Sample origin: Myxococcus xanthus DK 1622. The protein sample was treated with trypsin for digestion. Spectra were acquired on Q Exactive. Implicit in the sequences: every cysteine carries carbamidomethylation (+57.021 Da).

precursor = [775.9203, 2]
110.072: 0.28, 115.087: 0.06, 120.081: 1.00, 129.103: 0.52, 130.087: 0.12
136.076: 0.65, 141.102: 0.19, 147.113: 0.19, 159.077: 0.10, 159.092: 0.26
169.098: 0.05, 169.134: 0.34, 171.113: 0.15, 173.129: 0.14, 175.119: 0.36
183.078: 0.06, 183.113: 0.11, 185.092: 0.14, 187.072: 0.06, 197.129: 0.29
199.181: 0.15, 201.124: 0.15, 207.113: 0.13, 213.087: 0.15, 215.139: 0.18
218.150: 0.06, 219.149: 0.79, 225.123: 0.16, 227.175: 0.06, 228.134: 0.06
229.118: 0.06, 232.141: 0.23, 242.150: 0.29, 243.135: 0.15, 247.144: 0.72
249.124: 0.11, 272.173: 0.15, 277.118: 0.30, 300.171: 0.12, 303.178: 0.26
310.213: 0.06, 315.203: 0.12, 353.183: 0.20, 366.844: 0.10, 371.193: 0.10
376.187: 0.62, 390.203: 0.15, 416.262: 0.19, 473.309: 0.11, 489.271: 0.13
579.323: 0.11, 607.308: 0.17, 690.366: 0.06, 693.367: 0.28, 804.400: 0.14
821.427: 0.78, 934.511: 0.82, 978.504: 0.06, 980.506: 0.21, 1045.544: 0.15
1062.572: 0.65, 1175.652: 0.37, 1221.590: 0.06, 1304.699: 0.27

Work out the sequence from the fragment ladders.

With m/z 775.9203 and charge 2+, the precursor has a neutral mass of 1549.826 Da.

For the y series, read from the C-terminus and start from water plus a proton (19.018):
y1 175.119: +156.101 = R
y2 232.141: +57.022 = G
y3 303.178: +71.037 = A
y4 416.262: +113.084 = L/I
y5 579.323: +163.061 = Y
y6 693.367: +114.044 = N
y7 821.427: +128.060 = Q
y8 934.511: +113.084 = L/I
y9 1062.572: +128.061 = Q
y10 1175.652: +113.080 = L/I
y11 1304.699: +129.047 = E
Delta (MH+ - last y): 246.13 = possibly F + V (order not shown)

b ions read from the N-terminal end; the starting point is a proton (1.007):
b2 247.144: +246.137 = possibly F + V (order not shown)
b3 376.187: +129.043 = E
b4 489.271: +113.084 = L/I

Combined: {246.137}ELQLQNYLAGR. These steps give only the mass of each gap. Leu and Ile weigh the same, so both are written L.

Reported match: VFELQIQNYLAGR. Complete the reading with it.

VF accounts for the 246.137 gap (calc. 246.137).
Calculated mass 1549.825 Da; observed 1549.826 Da.

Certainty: firm, 99%
Interpreted peaks:
Imm-F	120.081
y8	934.511
a2	219.149
y7	821.427
b2	247.144
Imm-Y	136.076
y9	1062.572
b3	376.187
y10	1175.652
y1	175.119
internal FE	277.118
internal LQ	242.150
y6	693.367
y11	1304.699
y3	303.178
y2	232.141
internal ELQ-H2O	353.183
y4	416.262
internal EL-CO	215.139
internal EL-H2O	225.123
y9-NH3	1045.544
internal EL	243.135
internal FEL	390.203
y7-NH3	804.400
b4	489.271
internal FE-CO	249.124
y5	579.323
internal ELQ	371.193